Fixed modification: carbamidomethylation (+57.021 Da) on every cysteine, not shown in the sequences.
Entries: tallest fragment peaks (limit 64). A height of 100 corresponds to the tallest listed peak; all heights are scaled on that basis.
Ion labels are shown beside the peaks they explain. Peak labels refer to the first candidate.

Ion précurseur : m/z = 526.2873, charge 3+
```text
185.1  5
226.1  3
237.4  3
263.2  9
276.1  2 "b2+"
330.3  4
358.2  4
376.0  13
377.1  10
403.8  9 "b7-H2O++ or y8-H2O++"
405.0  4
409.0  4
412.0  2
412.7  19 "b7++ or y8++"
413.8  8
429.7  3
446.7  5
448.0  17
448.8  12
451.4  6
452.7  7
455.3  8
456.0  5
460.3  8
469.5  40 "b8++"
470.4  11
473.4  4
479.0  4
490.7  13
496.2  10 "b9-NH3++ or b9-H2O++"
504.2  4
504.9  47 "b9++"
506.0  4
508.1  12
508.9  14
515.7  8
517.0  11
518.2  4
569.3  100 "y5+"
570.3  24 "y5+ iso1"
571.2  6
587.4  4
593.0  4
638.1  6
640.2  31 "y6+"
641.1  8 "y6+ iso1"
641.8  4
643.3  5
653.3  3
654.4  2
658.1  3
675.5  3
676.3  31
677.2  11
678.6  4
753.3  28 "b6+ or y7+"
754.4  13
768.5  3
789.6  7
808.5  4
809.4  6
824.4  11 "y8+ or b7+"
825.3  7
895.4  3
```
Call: M(ox)QK(+6)EITALAPSTMK(+6) (0.50)

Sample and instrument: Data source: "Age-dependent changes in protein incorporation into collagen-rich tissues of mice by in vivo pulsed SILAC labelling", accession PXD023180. Organism(s): Mus musculus. Recorded for this sample: treatment: pulsed SILAC heavy lysine diet. Protein digestion was performed with trypsin. For these spectra the fragmentation method was CID. MS2 resolution: low (0.5 m/z tolerance).